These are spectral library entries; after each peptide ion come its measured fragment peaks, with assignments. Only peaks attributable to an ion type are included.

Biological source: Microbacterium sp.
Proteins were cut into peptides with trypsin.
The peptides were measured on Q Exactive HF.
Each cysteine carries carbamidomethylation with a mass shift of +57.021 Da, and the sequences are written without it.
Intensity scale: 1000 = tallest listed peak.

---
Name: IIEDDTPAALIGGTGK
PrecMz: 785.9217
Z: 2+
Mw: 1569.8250
mz: [199.181,884.517,227.176,419.227,1344.668,1215.619,532.310,985.561,129.102,1326.652,645.390,461.153,204.134,243.134]
intensity: [1000,731,381,368,290,247,178,94,87,85,81,63,63,60]
assignment: ["a2","y10","b2","y5","y14","y13","y6","y11","y1-H2O","y14-H2O","y7","int. EDDT","y2","int. IE"]
Assignment confidence: almost certain, 99%